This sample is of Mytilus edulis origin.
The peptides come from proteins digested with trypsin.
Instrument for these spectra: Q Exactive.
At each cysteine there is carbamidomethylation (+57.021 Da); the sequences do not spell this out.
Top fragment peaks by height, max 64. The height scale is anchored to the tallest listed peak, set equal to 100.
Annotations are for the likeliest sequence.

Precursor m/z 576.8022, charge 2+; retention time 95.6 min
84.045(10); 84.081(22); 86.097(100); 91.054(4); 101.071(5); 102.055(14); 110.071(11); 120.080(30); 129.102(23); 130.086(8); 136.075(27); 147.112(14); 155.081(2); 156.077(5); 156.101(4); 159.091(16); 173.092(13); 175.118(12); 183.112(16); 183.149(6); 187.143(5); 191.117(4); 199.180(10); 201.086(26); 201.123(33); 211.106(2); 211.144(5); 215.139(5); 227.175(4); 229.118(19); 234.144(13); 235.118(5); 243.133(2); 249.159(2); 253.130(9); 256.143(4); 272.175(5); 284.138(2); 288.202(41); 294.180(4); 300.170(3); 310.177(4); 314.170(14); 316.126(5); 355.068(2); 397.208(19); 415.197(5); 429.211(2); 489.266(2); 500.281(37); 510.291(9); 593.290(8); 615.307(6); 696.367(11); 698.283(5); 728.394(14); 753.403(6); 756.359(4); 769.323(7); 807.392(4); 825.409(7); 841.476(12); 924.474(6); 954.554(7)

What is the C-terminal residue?
K (lysine).

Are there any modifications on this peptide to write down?
No, none.

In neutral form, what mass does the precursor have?
1151.590 Da, obtained as 2 × (m/z − 1.00728).

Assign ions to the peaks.
y_1 +K 147.112
y_2 +S 234.144
y_3 +Y 397.208
y_4 +L 510.291
y_5 +W 696.367
y_6 +E 825.409
y_7 +V 924.474
b_2 +EV 229.118
y_1-H2O 129.102
y_1-NH3 130.086
b_2-H2O 211.106
b_3-H2O 310.177
a_1 102.055
a_2 201.123
int(WL-CO) 272.175
int(WL) 300.170
int(EW) 316.126
int(VEW) 415.197
int(EWL) 429.211
Imm-E-H2O 84.045
Imm-K-NH3 84.081
Imm-L/I 86.097
Imm-Y 136.075
Imm-W 159.091

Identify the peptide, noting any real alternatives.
{"EVVEWLYSK": "99%"}